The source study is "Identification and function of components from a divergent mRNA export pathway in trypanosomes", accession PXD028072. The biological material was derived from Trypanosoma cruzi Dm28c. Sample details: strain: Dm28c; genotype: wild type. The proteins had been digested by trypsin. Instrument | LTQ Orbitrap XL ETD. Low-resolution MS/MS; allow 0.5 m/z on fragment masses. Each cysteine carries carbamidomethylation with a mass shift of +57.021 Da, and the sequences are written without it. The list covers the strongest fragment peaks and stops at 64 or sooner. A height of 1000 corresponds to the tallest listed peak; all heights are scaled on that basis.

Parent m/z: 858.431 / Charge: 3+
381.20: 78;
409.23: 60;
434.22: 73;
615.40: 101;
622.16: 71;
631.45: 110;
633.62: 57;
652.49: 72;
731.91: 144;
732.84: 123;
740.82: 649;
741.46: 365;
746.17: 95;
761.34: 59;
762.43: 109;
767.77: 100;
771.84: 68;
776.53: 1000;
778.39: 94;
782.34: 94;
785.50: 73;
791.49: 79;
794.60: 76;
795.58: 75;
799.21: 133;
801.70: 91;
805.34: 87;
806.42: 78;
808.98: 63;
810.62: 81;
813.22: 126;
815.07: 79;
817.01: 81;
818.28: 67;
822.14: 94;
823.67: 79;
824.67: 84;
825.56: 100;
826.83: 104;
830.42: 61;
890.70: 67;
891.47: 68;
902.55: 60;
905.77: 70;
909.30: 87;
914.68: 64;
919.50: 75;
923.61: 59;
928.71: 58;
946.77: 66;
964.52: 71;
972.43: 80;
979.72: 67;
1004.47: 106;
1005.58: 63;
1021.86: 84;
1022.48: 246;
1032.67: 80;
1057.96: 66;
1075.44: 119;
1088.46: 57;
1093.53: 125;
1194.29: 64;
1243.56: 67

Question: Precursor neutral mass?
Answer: First m/z − 1.00728, then × 3: 2572.271 Da.

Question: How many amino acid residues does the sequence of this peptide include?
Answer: It has 22 residues.

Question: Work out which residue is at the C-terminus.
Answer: K, that is, lysine.

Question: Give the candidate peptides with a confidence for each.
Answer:
#1 SVETDVDYIAPQYQTTFLQNLK (0.99)

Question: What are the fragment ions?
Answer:
y13(2+)	776.53
y12(2+)	740.82
b9	1022.48
y12-H2O(2+)	731.91
b10	1093.53
b10-H2O	1075.44
b6	631.45
y6	762.43
b9-H2O	1004.47
y5	615.40
b14(2+)	805.34
b8	909.30
y17(2+)	1021.86
y8	964.52
b8-H2O	891.47
y21(2+)	1243.56
y15(2+)	914.68
y20(2+)	1194.29
b9-H2O isotope	1005.58

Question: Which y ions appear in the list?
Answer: y5, y6, y8, y12, y13, y15, y17, y20 and y21.

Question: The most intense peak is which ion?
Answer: Ion: y13(2+). m/z: 776.53. Corresponds to the last 13 residues (APQYQTTFLQNLK), charge 2+.